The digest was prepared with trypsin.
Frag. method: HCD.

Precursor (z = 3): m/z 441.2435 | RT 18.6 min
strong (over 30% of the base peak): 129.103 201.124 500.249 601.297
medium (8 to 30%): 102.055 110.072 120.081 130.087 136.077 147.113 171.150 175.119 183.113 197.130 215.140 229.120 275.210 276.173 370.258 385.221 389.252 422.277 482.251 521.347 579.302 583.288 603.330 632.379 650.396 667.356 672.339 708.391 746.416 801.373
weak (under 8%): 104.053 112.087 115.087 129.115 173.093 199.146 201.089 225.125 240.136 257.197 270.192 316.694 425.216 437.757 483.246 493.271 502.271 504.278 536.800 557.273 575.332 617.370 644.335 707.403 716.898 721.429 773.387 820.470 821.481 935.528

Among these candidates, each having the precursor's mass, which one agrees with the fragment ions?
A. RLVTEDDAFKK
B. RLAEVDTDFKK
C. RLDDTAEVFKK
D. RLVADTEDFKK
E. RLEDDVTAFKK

Selected: C, RLDDTAEVFKK. Match counts for b and y ions: 4 for A, 4 for B, 12 for C, 4 for D and 4 for E.

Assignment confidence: secure
Annotation:
immonium E: 102.055
immonium R-NH3: 112.087
immonium F: 120.081
y1-H2O: 129.103
a1: 129.115
y1-NH3: 130.087
y1: 147.113
y2-H2O: 257.197
b2: 270.192
y2: 275.210
y5-H2O++: 316.694
b3: 385.221
y3: 422.277
b4: 500.249
y4: 521.347
b10-H2O++: 579.302
b5-H2O: 583.288
b5: 601.297
y5-H2O: 632.379
a6: 644.335
y5: 650.396
b6: 672.339
y6: 721.429
a7: 773.387
b7: 801.373